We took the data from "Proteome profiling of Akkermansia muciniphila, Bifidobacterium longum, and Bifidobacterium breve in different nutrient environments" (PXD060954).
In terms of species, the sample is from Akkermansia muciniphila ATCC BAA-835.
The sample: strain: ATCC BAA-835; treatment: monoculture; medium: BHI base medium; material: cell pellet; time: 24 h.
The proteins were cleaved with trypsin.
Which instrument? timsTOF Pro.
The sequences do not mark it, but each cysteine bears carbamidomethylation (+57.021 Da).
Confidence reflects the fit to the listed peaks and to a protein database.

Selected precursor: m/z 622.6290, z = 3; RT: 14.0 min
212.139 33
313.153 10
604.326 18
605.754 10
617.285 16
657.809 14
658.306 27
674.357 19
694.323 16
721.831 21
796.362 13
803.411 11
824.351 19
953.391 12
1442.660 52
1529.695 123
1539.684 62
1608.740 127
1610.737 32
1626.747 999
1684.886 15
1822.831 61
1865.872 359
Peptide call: AS(-18.01)VPSGASTGEHEAWELR
How sure: very low
Other contenders: ASVPS(-18.01)GASTGEHEAWELR [very low]
The doubt is over which residue is modified.
Observed mass: 1864.865 Da
Fragment assignments, assuming the first: a3 = 212.139; y11 2+ = 657.809; y5 = 674.357; y13 2+ = 721.831; y6 = 803.411; y13 = 1442.660; y14 = 1529.695; y15-H2O = 1608.740; y15 = 1626.747; prec = 1865.872